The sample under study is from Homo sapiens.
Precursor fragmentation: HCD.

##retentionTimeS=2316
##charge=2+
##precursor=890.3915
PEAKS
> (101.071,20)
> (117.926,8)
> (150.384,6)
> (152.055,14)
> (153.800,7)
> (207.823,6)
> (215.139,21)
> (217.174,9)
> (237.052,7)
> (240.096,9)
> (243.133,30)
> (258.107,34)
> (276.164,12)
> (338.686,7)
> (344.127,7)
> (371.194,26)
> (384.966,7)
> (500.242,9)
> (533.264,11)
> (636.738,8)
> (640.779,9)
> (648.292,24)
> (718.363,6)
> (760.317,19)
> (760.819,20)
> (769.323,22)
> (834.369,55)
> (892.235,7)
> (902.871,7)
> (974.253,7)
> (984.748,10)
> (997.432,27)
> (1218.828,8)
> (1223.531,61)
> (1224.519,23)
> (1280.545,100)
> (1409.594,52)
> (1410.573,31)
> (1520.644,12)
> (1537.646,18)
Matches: {"IEQEGPEYWDQETR": "99%"}
Theoretical neutral mass: 1778.7748 Da; From protein: HLA class I histocompatibility antigen, A alpha chain (HLA-A, P04439); Measured neutral mass: 1778.768 Da; Order not fixed by the main ion series: I1-E2, P6-E7, Q11-E12, T13-R14
Peak assignments:
101.071 imm Q
215.139 a2
240.096 int(EQ-H2O)
243.133 b2
258.107 int(EQ)
276.164 y2
371.194 b3
533.264 y4
640.779 y10++
648.292 y5
760.317 y12-H2O++
760.819 y12-NH3++
769.323 y12++
834.369 y6
997.432 y7
1223.531 y9
1280.545 y10
1409.594 y11
1537.646 y12